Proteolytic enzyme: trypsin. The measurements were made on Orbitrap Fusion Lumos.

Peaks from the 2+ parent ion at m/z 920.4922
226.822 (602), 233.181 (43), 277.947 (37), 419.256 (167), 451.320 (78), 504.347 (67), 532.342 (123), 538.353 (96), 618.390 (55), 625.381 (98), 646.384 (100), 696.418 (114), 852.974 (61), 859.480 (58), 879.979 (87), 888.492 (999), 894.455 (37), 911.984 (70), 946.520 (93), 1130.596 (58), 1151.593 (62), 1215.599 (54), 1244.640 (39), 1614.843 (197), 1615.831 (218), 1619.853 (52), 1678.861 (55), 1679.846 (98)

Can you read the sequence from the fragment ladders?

Since the precursor at m/z 920.4922 has charge 2+, its neutral mass is 1838.970 Da.

y ions: C-terminus first, starting mass water plus a proton (19.018):
y1 451.320: +432.302 = K(+304.21)
y2 538.353: +87.033 = S
y3 625.381: +87.028 = S
y4 696.418: +71.037 = A
y5 859.480: +163.062 = Y
y6 946.520: +87.040 = S
Gap from the last y ion to MH+: 893.46 = a gap, left open

b fragments, read from the N-terminus, starting with one proton (1.007):
b1 419.256: +418.249 = N with the terminal +304.21
b2 532.342: +113.086 = L/I
b3 646.384: +114.042 = N
b5 894.455: +248.071 = a gap that could be M(+15.99) + T
b(n) 1215.599: +321.144 = a gap, left open
Subtract the last b ion from the whole peptide (MH+, less water): 606.37 = a gap, left open

The steps fix (tmtpro)-NLN[248.071 Da]SYASSK(tmtpro), where a mass stands for residues that they leave open. Mass does not tell L from I, so L stands for either.

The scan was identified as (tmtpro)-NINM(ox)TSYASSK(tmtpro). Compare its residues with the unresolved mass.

248.071: M(ox)T, 248.083 by calculation
Whole peptide: calculated 1838.969 Da, measured 1838.970.

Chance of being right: 99%
Interpreted peaks: {"888.49": "parent-64^2", "419.26": "b1", "532.34": "b2", "696.42": "y4", "646.38": "b3", "625.38": "y3", "538.35": "y2", "946.52": "y6", "451.32": "y1", "911.98": "parent-17^2", "504.35": "a2", "1151.59": "b8-64", "859.48": "y5", "1130.60": "y8-64", "618.39": "a3", "1215.60": "b8", "1244.64": "y9-64", "894.46": "b5"}